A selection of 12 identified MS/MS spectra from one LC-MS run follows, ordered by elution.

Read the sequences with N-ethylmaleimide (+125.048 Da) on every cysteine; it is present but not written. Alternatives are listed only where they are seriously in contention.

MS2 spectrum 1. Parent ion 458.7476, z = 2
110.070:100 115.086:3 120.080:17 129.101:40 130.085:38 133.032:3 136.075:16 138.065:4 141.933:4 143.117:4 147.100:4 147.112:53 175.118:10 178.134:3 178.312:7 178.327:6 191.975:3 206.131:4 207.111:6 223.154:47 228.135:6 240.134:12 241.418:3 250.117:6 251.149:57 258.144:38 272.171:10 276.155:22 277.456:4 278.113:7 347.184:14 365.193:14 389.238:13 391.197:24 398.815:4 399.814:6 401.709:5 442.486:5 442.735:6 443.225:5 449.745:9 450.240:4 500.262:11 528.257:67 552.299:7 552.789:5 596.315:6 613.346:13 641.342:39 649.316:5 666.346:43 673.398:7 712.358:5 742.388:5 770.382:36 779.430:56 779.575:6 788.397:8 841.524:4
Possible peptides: {"HLNYLEK": "almost certain, 99%"}
Theoretical neutral mass: 915.4814 Da | Precursor neutral mass: 915.481 Da
Assignments: {"110.070": "immonium H", "129.101": "y1-H2O", "130.085": "y1-NH3", "136.075": "immonium Y", "147.112": "y1", "223.154": "a2", "228.135": "int LN", "250.117": "int NY-CO", "251.149": "b2", "258.144": "y2-H2O", "276.155": "y2", "278.113": "int NY", "347.184": "b3-H2O", "365.193": "b3", "389.238": "y3", "391.197": "int LNY", "449.745": "precursor-H2O^2+", "450.240": "precursor-NH3^2+", "500.262": "a4", "528.257": "b4", "552.299": "y4", "613.346": "a5", "641.342": "b5", "649.316": "y5-NH3", "666.346": "y5", "742.388": "a6", "770.382": "b6", "779.430": "y6"}

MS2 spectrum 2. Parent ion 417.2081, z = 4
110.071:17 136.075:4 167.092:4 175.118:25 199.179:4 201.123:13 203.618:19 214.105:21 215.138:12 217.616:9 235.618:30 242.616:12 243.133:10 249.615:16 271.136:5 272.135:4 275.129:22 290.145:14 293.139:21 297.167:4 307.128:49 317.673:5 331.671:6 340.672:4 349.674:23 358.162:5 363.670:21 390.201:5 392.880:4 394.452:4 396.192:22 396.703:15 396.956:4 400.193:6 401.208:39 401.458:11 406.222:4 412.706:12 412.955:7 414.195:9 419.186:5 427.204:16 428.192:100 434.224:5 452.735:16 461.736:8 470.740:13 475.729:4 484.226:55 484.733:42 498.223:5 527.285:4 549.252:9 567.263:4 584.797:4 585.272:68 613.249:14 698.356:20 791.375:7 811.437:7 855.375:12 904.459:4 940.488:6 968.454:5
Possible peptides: {"RM[Oxidation]GHDIELLTGHDR": "almost certain, 99%"}
Theoretical neutral mass: 1664.8053 Da | Precursor neutral mass: 1664.803 Da
Assignments: {"110.071": "immonium H", "175.118": "y1", "214.105": "y3^2+", "215.138": "int LT", "242.616": "y4^2+", "243.133": "int IE", "249.615": "b4^2+", "272.135": "y2-H2O", "290.145": "y2", "293.139": "y5^2+", "297.167": "b3-CH4SO", "307.128": "b5^2+", "340.672": "y6-H2O^2+", "358.162": "int DIE", "363.670": "b6^2+", "390.201": "y10^3+", "401.208": "precursor-CH4SO^4+", "401.458": "precursor-CH4SO^4+ 13C", "406.222": "y7^2+", "412.706": "precursor-H2O^4+", "412.955": "precursor-H2O^4+ 13C", "419.186": "b7-H2O^2+", "427.204": "y3", "428.192": "b7^2+", "434.224": "b4-CH4SO", "461.736": "y8-H2O^2+", "470.740": "y8^2+", "475.729": "b8-H2O^2+", "484.226": "y4", "484.733": "b8^2+", "498.223": "b4", "527.285": "y9^2+", "549.252": "b5-CH4SO", "567.263": "y5-H2O", "584.797": "y10^2+", "585.272": "y5", "613.249": "b5", "698.356": "y6", "791.375": "b7-CH4SO", "811.437": "y7", "855.375": "b7", "904.459": "b8-CH4SO", "940.488": "y8", "968.454": "b8"}

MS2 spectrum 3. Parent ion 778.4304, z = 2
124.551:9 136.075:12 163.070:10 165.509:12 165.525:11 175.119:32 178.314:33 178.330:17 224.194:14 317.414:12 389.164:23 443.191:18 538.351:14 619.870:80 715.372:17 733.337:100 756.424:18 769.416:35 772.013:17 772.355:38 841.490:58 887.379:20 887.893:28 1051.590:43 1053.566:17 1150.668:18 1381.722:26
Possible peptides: {"STEAVARPAAVSQLR": "highly likely, 90%"}
Theoretical neutral mass: 1554.8478 Da | Precursor neutral mass: 1554.846 Da
Assignments: {"175.119": "y1", "389.164": "b4", "619.870": "y12^2+", "715.372": "b7", "769.416": "precursor-H2O^2+", "841.490": "y8", "1051.590": "y10-NH3", "1053.566": "b11", "1150.668": "y11-NH3"}

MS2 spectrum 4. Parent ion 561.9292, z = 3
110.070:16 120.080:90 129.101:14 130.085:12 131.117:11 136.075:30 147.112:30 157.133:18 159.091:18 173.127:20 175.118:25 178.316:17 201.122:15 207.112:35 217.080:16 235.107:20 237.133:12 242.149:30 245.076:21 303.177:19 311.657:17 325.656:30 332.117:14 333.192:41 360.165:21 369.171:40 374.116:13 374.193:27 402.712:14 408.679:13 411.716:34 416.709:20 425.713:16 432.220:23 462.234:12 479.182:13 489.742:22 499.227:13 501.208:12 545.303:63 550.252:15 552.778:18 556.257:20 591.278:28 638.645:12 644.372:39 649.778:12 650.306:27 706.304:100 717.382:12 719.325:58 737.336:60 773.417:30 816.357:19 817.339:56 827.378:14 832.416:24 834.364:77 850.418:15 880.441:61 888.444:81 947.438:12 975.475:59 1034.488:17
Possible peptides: {"VHHFESLQDEEWK": "almost certain, 99%"}
Theoretical neutral mass: 1682.7689 Da | Precursor neutral mass: 1682.766 Da
Assignments: {"110.070": "immonium H", "120.080": "immonium F", "129.101": "y1-H2O", "130.085": "y1-NH3", "147.112": "y1", "159.091": "immonium W", "173.127": "int SL-CO", "201.122": "int SL", "217.080": "int ES", "237.133": "b2", "242.149": "int LQ", "245.076": "int DE", "325.656": "b5^2+", "333.192": "y2", "360.165": "b6-H2O^2+", "369.171": "b6^2+", "374.116": "int DEE", "374.193": "b3", "408.679": "y6-H2O^2+", "416.709": "b7-H2O^2+", "425.713": "b7^2+", "462.234": "y3", "489.742": "b8^2+", "501.208": "int HFES", "556.257": "precursor-NH3^3+", "591.278": "y4", "650.306": "b5", "706.304": "y5", "719.325": "b6-H2O", "737.336": "b6", "816.357": "y6-H2O", "817.339": "y6-NH3", "832.416": "b7-H2O", "834.364": "y6", "850.418": "b7", "947.438": "y7", "1034.488": "y8"}

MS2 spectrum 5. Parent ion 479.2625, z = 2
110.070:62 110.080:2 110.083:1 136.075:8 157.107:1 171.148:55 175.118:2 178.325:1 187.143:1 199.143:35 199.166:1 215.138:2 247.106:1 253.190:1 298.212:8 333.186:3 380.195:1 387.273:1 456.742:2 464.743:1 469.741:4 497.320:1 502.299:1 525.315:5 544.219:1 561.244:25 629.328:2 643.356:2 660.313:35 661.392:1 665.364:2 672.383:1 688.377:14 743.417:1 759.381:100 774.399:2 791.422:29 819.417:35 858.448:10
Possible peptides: {"VVVVCSAR": "almost certain, 99%"}
Theoretical neutral mass: 956.5113 Da | Precursor neutral mass: 956.510 Da
Assignments: {"157.107": "y1-H2O", "171.148": "a2", "175.118": "y1", "199.143": "b2", "298.212": "b3", "333.186": "y3", "380.195": "y6^2+", "544.219": "y4-NH3", "561.244": "y4", "660.313": "y5", "759.381": "y6", "858.448": "y7"}

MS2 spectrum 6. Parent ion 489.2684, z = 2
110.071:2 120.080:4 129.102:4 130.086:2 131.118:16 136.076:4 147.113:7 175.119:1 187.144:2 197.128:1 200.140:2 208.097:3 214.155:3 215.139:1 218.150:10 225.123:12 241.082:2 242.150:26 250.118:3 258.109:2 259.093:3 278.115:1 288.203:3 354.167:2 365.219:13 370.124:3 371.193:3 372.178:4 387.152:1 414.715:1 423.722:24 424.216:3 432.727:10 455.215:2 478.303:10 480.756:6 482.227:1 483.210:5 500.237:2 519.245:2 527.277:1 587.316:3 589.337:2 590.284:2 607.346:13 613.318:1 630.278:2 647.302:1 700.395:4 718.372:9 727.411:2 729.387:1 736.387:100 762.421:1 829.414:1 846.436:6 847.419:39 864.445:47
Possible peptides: {"IQEELFAK": "almost certain, 99%"}
Theoretical neutral mass: 976.5229 Da | Precursor neutral mass: 976.522 Da
Assignments: {"120.080": "immonium F", "129.102": "y1-H2O", "130.086": "y1-NH3", "147.113": "y1", "200.140": "y2-H2O", "214.155": "a2", "218.150": "y2", "225.123": "b2-NH3", "241.082": "int EE-H2O", "242.150": "b2", "258.109": "int QE", "259.093": "int EE", "354.167": "b3-NH3", "365.219": "y3", "371.193": "b3", "372.178": "int EEL", "387.152": "int QEE", "423.722": "y7-H2O^2+", "424.216": "y7-NH3^2+", "432.727": "y7^2+", "478.303": "y4", "480.756": "precursor-NH3^2+", "482.227": "b4-H2O", "483.210": "b4-NH3", "500.237": "b4", "519.245": "int EELF", "589.337": "y5-H2O", "607.346": "y5", "613.318": "b5", "718.372": "y6-H2O", "736.387": "y6", "846.436": "y7-H2O", "847.419": "y7-NH3", "864.445": "y7"}

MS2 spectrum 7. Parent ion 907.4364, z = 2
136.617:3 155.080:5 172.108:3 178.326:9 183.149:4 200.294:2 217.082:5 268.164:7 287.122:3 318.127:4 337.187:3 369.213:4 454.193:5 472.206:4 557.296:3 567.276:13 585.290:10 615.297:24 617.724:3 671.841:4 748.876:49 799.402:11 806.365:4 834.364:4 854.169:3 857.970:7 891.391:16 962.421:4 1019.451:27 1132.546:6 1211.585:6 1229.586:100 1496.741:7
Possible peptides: {"SETPGLPIGAGGGNSGSGGGGK": "highly likely, 90%"}
Theoretical neutral mass: 1812.8602 Da | Precursor neutral mass: 1812.858 Da
Assignments: {"155.080": "int PG", "217.082": "b2", "268.164": "int PGL", "318.127": "b3", "369.213": "int TPGL", "454.193": "b5-H2O", "472.206": "b5", "557.296": "a6", "567.276": "b6-H2O", "585.290": "b6", "615.297": "y16^2+", "671.841": "y17^2+", "748.876": "y19^2+", "799.402": "y20^2+", "834.364": "y11", "891.391": "y12", "962.421": "y13", "1019.451": "y14", "1132.546": "y15", "1211.585": "y16-H2O", "1229.586": "y16", "1496.741": "y19"}

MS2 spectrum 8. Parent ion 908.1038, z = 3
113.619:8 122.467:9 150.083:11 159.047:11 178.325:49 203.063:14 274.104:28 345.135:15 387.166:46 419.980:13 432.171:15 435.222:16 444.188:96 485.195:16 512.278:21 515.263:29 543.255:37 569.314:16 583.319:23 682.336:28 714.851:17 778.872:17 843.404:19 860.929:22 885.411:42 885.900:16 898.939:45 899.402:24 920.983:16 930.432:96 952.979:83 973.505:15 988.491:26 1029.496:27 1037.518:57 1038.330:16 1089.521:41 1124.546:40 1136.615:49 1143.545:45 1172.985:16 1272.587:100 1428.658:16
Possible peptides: {"SDAASLDSAPSPATLDVSPAPEAM[Oxidation]LHR": "highly likely, 90%"}
Theoretical neutral mass: 2721.2916 Da | Precursor neutral mass: 2721.290 Da
Assignments: {"203.063": "b2", "274.104": "b3", "345.135": "b4", "432.171": "b5", "435.222": "y7^2+", "860.929": "y16^2+", "920.983": "y18-CH4SO^2+", "952.979": "y18^2+", "988.491": "y19^2+", "1037.518": "y9", "1089.521": "y21^2+", "1124.546": "y10"}

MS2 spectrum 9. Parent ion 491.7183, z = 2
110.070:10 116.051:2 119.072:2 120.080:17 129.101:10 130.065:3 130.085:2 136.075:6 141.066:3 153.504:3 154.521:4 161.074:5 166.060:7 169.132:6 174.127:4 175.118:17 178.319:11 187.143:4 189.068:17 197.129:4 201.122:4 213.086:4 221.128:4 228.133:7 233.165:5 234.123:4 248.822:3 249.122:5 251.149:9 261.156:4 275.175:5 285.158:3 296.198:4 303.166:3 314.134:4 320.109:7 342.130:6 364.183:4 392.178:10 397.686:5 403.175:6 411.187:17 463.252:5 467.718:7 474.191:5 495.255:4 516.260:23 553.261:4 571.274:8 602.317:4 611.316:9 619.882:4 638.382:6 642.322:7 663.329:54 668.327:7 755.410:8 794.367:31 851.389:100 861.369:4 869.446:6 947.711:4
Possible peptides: {"MGMFLCR": "almost certain, 99%"}
Theoretical neutral mass: 981.4235 Da | Precursor neutral mass: 981.422 Da
Assignments: {"120.080": "immonium F", "161.074": "a2", "175.118": "y1", "189.068": "b2", "320.109": "b3", "397.686": "y5^2+", "403.175": "y2", "516.260": "y3", "663.329": "y4", "794.367": "y5", "851.389": "y6"}

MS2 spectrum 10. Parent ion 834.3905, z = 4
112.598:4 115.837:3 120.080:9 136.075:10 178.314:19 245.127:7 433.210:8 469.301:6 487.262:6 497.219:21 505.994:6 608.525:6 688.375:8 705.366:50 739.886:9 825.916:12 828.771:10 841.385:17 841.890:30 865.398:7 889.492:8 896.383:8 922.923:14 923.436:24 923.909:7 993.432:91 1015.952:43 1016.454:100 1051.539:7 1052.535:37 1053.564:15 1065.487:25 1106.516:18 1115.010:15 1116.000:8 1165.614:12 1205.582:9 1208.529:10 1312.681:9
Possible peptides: {"DAFVVYQGHHGDVGAQYADVVLPGCAYTEK": "highly likely, 90%"}
Theoretical neutral mass: 3333.5401 Da | Precursor neutral mass: 3333.533 Da
Assignments: {"120.080": "immonium F", "136.075": "immonium Y", "433.210": "b4", "497.219": "y8^2+", "841.385": "b16^2+", "841.890": "b16^2+ 13C", "896.383": "y7", "922.923": "b17^2+", "993.432": "y8", "1015.952": "b19^2+", "1016.454": "b19^2+ 13C", "1065.487": "b20^2+", "1106.516": "y9", "1115.010": "b21^2+", "1205.582": "y10"}

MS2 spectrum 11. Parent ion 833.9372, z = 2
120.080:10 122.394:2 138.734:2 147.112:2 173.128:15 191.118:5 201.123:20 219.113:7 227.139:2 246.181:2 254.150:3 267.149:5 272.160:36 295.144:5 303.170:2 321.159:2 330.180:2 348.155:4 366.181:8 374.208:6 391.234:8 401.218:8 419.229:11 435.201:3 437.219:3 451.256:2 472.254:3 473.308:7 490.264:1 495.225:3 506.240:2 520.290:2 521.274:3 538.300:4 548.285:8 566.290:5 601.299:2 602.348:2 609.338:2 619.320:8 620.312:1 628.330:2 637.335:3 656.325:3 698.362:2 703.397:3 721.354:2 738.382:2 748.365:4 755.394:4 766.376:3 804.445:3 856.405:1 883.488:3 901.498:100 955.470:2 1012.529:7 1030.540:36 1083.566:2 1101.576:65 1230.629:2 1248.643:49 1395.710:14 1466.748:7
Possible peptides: {"SLAFFAEPTTEGGLVK": "almost certain, 99%"}
Theoretical neutral mass: 1665.8614 Da | Precursor neutral mass: 1665.860 Da
Assignments: {"120.080": "immonium F", "147.112": "y1", "173.128": "a2", "191.118": "int AF-CO", "201.123": "b2", "219.113": "int AF", "246.181": "y2", "254.150": "b3-H2O", "267.149": "int FF-CO", "272.160": "b3", "295.144": "int FF", "348.155": "int FAE", "366.181": "int AFF", "391.234": "a4", "401.218": "b4-H2O", "419.229": "b4", "437.219": "int AFFA", "451.256": "y9^2+", "473.308": "y5", "495.225": "int FFAE", "538.300": "a5", "548.285": "b5-H2O", "566.290": "b5", "602.348": "y6", "609.338": "a6", "619.320": "b6-H2O", "637.335": "b6", "698.362": "y13^2+", "703.397": "y7", "738.382": "a7", "748.365": "b7-H2O", "766.376": "b7", "804.445": "y8", "883.488": "y9-H2O", "901.498": "y9", "1012.529": "y10-H2O", "1030.540": "y10", "1083.566": "y11-H2O", "1101.576": "y11", "1230.629": "y12-H2O", "1248.643": "y12", "1395.710": "y13", "1466.748": "y14"}

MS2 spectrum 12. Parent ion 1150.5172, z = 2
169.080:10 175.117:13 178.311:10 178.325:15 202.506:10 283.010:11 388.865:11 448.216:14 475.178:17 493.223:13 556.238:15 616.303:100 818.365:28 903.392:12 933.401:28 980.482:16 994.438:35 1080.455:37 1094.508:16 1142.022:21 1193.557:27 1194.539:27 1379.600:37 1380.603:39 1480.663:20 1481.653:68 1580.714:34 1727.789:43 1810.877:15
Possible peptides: {"SNGTDVFVTGEIFDSDPAGSER": "highly likely, 90%"}
Theoretical neutral mass: 2299.0240 Da | Precursor neutral mass: 2299.020 Da
Assignments: {"175.117": "y1", "448.216": "y4", "475.178": "b5", "556.238": "b6-H2O", "616.303": "y6", "818.365": "y8", "933.401": "y9", "1080.455": "y10", "1142.022": "precursor-NH3^2+", "1193.557": "y11", "1379.600": "y13", "1380.603": "y13 13C", "1480.663": "y14"}

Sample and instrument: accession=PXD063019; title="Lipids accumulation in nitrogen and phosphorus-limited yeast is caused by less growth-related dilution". Species listed for the study: Yarrowia lipolytica and Rhodotorula toruloides. Recorded for this sample: strain: IFO0880; material: cells; method: label-free data-dependent acquisition, Orbitrap Fusion Lumos. Proteins were subjected to digestion with trypsin. Frag. method: HCD.